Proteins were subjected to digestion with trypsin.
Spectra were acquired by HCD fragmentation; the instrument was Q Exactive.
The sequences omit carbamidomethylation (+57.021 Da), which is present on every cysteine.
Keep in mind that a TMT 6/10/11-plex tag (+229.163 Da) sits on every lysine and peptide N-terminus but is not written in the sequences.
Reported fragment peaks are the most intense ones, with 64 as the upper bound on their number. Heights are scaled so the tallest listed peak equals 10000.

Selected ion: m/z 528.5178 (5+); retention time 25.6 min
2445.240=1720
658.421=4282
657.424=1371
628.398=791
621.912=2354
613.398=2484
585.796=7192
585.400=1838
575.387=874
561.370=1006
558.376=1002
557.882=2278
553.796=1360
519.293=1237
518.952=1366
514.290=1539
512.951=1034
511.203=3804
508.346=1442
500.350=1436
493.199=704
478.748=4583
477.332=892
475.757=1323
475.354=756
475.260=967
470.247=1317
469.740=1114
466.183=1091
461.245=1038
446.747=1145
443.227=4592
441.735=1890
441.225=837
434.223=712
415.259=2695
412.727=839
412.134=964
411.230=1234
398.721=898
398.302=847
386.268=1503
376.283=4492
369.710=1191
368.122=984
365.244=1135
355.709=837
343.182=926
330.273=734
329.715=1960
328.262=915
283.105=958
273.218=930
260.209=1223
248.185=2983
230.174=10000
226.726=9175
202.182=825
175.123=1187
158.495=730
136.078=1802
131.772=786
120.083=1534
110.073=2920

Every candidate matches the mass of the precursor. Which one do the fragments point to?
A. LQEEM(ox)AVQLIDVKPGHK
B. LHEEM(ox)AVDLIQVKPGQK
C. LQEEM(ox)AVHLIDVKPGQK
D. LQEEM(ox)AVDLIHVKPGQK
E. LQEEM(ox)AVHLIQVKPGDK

It is B, LHEEM(ox)AVDLIQVKPGQK. b and y ions that find a matching peak: 1 for A, 11 for B, 6 for C, 6 for D and 1 for E.

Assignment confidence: firm
Fragment annotation:
110.07  imm(H)
230.17  tag ion
329.72  y4++
369.71  b4++
376.28  y1
434.22  b5-H2O++
443.23  b5++
469.74  b6-H2O++
470.25  b6-H2O++ M+1
478.75  b6++
508.35  y5++
557.88  y6++
558.38  y6++ M+1
561.37  y3
585.40  int(QVK)
585.80  b8++
613.40  y7-NH3++
621.91  y7++
658.42  y4